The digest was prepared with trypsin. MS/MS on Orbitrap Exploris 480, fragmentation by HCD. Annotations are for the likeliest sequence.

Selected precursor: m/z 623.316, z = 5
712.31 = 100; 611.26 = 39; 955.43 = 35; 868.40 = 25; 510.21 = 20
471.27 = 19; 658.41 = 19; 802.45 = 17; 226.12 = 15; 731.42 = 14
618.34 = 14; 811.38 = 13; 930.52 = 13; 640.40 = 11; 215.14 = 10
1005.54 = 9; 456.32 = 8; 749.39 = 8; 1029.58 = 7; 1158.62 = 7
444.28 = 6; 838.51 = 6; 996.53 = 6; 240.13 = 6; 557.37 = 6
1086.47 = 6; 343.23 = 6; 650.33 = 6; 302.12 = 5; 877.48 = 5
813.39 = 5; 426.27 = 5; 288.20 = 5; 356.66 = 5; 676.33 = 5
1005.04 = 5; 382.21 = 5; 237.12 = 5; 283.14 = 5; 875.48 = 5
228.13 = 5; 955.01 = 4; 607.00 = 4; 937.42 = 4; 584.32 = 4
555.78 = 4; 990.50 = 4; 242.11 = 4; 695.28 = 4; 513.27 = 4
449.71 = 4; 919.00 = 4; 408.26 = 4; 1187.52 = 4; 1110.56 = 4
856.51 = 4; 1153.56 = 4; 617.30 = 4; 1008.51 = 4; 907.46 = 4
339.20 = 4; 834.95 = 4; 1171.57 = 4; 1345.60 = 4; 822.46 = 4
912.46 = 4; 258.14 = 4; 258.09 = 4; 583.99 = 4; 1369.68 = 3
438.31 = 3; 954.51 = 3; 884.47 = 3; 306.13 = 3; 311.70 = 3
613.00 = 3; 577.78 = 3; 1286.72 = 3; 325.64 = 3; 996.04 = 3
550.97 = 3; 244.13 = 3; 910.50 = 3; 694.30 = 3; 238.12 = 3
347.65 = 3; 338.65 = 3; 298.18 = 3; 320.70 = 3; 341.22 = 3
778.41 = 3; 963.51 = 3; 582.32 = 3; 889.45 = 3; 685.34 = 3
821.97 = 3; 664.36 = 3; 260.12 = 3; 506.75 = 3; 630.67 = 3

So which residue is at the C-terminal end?
Arginine (R)

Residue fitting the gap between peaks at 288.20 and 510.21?
Observed difference: 222.01. Matching residue: cysteine (C) with cysteinylation. Residue mass: 222.01.

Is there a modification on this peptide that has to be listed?
Yes, namely cysteinylation on C26.

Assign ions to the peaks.
215.14 [b2], 226.12 [internal SGV-H2O], 228.13 [internal LN], 240.13 [internal VSA-H2O], 242.11 [internal SAT-H2O], 244.13 [internal SGV], 258.14 [internal VSA], 260.12 [internal SAT], 288.20 [y2], 306.13 [y4^2+], 320.70 [b6-H2O^2+], 343.23 [b3], 347.65 [y5-H2O^2+], 356.66 [y5^2+], 438.31 [b4-H2O], 444.28 [internal KLTT], 456.32 [b4], 510.21 [y3], 557.37 [b5], 611.26 [y4], 640.40 [b6-H2O], 658.41 [b6], 694.30 [y5-H2O], 695.28 [y5-NH3], 712.31 [y5], 778.41 [b14^2+], 811.38 [y6], 834.95 [b15^2+], 838.51 [b8-H2O], 856.51 [b8], 868.40 [y7], 875.48 [b16-H2O^2+], 919.00 [b17-H2O^2+], 937.42 [y8-H2O], 954.51 [b18-H2O^2+], 955.01 [b18-NH3^2+], 955.43 [y8], 963.51 [b18^2+], 1005.04 [b19-H2O^2+], 1005.54 [b19-NH3^2+], 1086.47 [y9], 1187.52 [y10], 1345.60 [y12]

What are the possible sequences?
TLKLTTPTYGDLNHLVSATMSGVTTC(cys)LR - 90%

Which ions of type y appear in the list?
y2, y3, y4, y5, y6, y7, y8, y9, y10 and y12.

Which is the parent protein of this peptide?
Tubulin beta-4A chain (TUBB4A, P04350, Homo sapiens), residues 214 to 241; number of other genes with the same peptide: 5.

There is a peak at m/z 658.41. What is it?
Ion b6 is the peak at m/z 658.41: the first 6 residues (TLKLTT), charge 1+.